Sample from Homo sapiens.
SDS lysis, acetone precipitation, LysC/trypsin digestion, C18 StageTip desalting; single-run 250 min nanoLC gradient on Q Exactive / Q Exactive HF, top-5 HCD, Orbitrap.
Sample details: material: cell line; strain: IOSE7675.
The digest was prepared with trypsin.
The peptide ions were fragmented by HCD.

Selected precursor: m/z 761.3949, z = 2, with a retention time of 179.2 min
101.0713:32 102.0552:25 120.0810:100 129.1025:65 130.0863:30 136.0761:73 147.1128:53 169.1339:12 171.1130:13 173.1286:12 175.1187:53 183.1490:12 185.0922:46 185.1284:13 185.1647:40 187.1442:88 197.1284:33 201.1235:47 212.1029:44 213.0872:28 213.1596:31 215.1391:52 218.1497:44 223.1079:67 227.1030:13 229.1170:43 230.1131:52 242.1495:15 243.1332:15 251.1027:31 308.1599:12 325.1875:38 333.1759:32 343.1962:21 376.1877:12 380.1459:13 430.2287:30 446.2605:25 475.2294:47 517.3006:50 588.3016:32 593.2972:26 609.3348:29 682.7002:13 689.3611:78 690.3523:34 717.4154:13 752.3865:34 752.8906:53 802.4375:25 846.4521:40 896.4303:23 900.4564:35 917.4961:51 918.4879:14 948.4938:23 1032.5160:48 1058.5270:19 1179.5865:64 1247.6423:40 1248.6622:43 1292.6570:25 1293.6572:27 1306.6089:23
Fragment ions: 147.1128 -> y1+ +K, 218.1497 -> y2+ +A, 333.1759 -> y3+ +D, 446.2605 -> y4+ +L, 517.3006 -> y5+ +A, 717.4154 -> y7+ +TV, 846.4521 -> y8+ +E, 917.4961 -> y9+ +A, 1032.5160 -> y10+ +D, 1179.5865 -> y11+ +F, 1292.6570 -> y12+ +L, 230.1131 -> b2+ +QT, 343.1962 -> b3+ +L, 129.1025 -> y1-H2O+, 130.0863 -> y1-NH3+, 201.1235 -> y2-NH3+, 900.4564 -> y9-NH3+, 212.1029 -> b2-H2O+, 213.0872 -> b2-NH3+, 325.1875 -> b3-H2O+, 101.0713 -> a1+, 752.3865 -> precursor-H2O++, 171.1130 -> int VA, 185.1284 -> int AL, 187.1442 -> int TL-CO, 197.1284 -> int TL-H2O, 215.1391 -> int TL, 229.1170 -> int LD, 376.1877 -> int LFD, 102.0552 -> imm E, 120.0810 -> imm F, 752.8906 -> precursor-H2O++ isotope, 1293.6572 -> y12+ isotope
Proposed peptides: {"QTLFDAETVALDAK": 0.99}
Mods: none
Elemental formula: C67H108N16O24
Calculated mass: 1520.7722 Da
Matched intensity: 58%
Source protein: Centromere-associated protein E (CENPE, Q02224)
Protein positions: 625-638
Organism: Homo sapiens